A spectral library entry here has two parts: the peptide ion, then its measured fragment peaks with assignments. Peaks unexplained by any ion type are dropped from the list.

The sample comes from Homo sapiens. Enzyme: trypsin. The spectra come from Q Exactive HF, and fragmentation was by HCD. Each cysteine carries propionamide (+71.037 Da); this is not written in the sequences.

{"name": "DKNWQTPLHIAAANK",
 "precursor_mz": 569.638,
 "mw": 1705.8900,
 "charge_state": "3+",
 "mz_values": [129.1026,130.0864,147.1131,159.0912,171.0765,226.1192,244.1290,261.1562,362.7106,467.7755,474.2668,560.7795,587.3466,724.3977,934.5402,983.4979,1035.5997],
 "intensity_values": [100,14,28,7,8,29,15,8,8,7,17,11,13,15,13,8,8],
 "annotation": ["y1-H2O","y1-NH3","y1","imm W","b3-NH3^2","b2-H2O","b2","y2","y7^2","y9^2","y5","b9^2","y6","y7","y9","b8","y10"]}
Estimated confidence: secure, 99%

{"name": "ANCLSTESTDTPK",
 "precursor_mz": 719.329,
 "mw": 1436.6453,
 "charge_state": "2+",
 "mz_values": [129.1026,147.1139,186.0875,226.1553,244.1667,345.2183,360.1352,561.2915,648.3263,777.3624,878.4232,947.4383,965.4437,1078.5314,1252.5872],
 "intensity_values": [46,14,11,11,25,9,32,9,21,11,25,15,100,42,14],
 "annotation": ["y1-H2O","y1","b2","y2-H2O","y2","y3","b3","y5","y6","y7","y8","y9-H2O","y9","y10","y11"]}
Estimated confidence: secure, 99%